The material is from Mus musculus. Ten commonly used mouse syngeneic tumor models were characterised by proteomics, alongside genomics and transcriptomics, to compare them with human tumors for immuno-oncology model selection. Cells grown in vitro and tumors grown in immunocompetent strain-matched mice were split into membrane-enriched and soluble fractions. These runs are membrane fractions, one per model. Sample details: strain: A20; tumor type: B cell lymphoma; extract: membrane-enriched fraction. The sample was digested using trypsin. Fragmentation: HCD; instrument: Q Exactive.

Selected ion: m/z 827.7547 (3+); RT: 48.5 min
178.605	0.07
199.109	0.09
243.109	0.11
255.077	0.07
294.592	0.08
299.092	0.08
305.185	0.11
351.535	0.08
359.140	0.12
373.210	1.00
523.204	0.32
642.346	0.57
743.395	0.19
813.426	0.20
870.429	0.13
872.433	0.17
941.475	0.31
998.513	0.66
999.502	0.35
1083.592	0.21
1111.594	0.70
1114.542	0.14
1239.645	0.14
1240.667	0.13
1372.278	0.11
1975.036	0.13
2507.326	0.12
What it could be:
1. RIAQQSEGAGLQQNQETPTAPEK (confidence 99%)
Mods: none
Calculated monoisotopic mass: 2480.2255 Da
Precursor error: +6.7 ppm
Explained intensity: 72%
Backbone bonds with an ion: 11 of 22
Protein's organism: Mus musculus
Precursor neutral mass: 2480.242 Da
Annotation: int. TP 199.109, int. QN 243.109, y(3) 373.210, y(6) 642.346, y(7) 743.395, b(7) 813.426, b(8) 870.429, y(8) 872.433, b(9) 941.475, b(10) 998.513, a(11) 1083.592, b(11) 1111.594, y(10) 1114.542, b(12) 1239.645